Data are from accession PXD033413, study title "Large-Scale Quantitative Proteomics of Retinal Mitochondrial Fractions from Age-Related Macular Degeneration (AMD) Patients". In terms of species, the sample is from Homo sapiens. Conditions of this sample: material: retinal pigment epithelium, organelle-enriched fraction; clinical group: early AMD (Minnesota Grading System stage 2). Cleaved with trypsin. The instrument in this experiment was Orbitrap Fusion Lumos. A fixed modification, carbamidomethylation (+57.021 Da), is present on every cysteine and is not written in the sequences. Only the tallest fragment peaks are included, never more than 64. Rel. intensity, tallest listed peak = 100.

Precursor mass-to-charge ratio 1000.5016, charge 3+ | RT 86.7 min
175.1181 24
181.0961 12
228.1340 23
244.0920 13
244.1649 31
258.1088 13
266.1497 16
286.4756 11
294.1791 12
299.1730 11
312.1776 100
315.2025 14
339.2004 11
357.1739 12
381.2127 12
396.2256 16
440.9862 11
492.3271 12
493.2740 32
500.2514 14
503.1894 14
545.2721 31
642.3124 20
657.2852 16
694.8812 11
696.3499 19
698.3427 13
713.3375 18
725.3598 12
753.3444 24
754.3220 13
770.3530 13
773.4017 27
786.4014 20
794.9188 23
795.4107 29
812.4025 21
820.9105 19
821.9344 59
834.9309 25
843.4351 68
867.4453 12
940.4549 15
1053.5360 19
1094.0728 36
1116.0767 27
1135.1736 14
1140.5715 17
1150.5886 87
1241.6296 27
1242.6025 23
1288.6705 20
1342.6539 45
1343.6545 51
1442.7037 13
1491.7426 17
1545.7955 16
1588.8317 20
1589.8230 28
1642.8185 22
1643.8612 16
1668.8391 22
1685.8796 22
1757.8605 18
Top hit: LNEQEGVPSVFNPPPSR(cit)PLQVNTADHR (probable, 90%)
PTMs: citrullination on R17 | Monoisotopic mass: 2998.4897 Da | Precursor mass error: -2.2 ppm | Share of listed intensity explained: 43% | Bonds covered: 13 of 26 | Protein match: FAS-associated factor 2 (FAF2, Q96CS3) | Organism: Homo sapiens | Measured neutral mass: 2998.483 Da | Order taken from the database: L1-N2, Q4-V7, P8-V10, F11-N12, P15-R17, P18-L19, N22-D25
Peak annotations: 175.1181 is y1 | 228.1340 is b2 | 312.1776 is y2 | 339.2004 is int(PLQ) | 357.1739 is b3 | 545.2721 is int(PSVFN) | 713.3375 is y6 | 753.3444 is b7-NH3 | 770.3530 is b7 | 786.4014 is y14-NH3^2 | 794.9188 is y14^2 | 812.4025 is y7 | 834.9309 is y15-NH3^2 | 843.4351 is y15^2 | 940.4549 is y8 | 1053.5360 is b10 | 1150.5886 is y10 | 1491.7426 is y13 | 1588.8317 is y14 | 1589.8230 is y14 13C | 1668.8391 is y15-NH3 | 1685.8796 is y15